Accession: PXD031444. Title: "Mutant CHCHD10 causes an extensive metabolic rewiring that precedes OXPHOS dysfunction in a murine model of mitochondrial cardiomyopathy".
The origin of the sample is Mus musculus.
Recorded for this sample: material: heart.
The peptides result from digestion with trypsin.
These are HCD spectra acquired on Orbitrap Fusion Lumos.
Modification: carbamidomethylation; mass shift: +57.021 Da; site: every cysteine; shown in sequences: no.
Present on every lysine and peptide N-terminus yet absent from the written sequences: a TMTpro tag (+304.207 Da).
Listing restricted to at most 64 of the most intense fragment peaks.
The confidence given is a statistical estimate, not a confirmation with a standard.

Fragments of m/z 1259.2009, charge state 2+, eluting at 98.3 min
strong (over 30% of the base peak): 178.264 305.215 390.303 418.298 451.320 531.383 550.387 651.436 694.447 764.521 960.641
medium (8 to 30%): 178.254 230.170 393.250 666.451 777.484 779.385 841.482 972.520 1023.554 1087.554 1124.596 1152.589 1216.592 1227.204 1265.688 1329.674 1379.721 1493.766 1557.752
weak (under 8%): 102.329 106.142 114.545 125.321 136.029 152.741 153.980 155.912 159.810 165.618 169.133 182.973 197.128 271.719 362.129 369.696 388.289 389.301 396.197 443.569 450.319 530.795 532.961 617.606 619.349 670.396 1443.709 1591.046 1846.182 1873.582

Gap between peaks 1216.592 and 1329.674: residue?
The spacing comes out at 113.082. That corresponds to leucine or isoleucine (L/I), residue mass 113.084.

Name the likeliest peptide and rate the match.
ILYM(+15.99)MDEINNPVLTVK
Confidence in the match: 98%

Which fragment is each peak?
y1 at 451.320, y2 at 550.387, y3 at 651.436, y4 at 764.521, y6 at 960.641, b1 at 418.298, b2 at 531.383, b3 at 694.447, b4 at 841.482, b5 at 972.520, b6 at 1087.554, b7 at 1216.592, b8 at 1329.674, b9 at 1443.709, b10 at 1557.752, b4-CH4SO at 777.484, b6-CH4SO at 1023.554, b7-CH4SO at 1152.589, b9-CH4SO at 1379.721, b10-CH4SO at 1493.766, a1 at 390.303, a3 at 666.451, p-CH4SO²⁺ at 1227.204, int PV-CO at 169.133, int PV at 197.128, tag ion at 305.215